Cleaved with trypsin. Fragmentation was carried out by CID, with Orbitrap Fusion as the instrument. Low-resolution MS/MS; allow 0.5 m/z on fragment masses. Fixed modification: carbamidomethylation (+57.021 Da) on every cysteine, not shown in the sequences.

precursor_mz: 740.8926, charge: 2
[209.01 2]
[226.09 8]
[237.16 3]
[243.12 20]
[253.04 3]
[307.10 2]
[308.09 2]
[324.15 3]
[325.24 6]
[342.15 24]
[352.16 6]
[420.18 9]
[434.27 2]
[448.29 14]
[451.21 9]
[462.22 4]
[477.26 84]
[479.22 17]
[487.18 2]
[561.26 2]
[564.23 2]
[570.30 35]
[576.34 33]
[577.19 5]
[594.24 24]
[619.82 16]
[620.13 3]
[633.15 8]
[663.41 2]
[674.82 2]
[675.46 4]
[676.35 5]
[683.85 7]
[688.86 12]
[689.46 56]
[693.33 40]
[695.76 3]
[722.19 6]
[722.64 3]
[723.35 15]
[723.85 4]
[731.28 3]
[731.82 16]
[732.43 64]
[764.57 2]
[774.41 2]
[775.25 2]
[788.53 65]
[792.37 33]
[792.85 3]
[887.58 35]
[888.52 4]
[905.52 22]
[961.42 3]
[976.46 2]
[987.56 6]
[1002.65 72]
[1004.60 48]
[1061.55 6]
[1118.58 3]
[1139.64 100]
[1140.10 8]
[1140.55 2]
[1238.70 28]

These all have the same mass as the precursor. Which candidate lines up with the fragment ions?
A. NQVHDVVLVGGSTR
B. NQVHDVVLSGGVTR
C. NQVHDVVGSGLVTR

A fits best.

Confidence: 0.99
Identified fragments: [(420.18, "y4"), (477.26, "y5 +G"), (576.34, "y6 +V"), (689.46, "y7 +L"), (788.53, "y8 +V"), (887.58, "y9 +V"), (1002.65, "y10 +D"), (1139.64, "y11 +H"), (570.30, "y11 2+"), (1238.70, "y12 +V"), (619.82, "y12 2+"), (683.85, "y13 2+ +Q"), (243.12, "b2 +NQ"), (342.15, "b3 +V"), (479.22, "b4 +H"), (594.24, "b5 +D"), (693.33, "b6 +V"), (792.37, "b7 +V"), (905.52, "b8 +L"), (1004.60, "b9 +V"), (1061.55, "b10 +G"), (1118.58, "b11 +G"), (226.09, "b2-NH3"), (324.15, "b3-H2O"), (325.24, "b3-NH3"), (462.22, "b4-NH3"), (676.35, "b6-NH3"), (774.41, "b7-H2O"), (987.56, "b9-NH3"), (451.21, "a4"), (731.82, "p-H2O 2+")]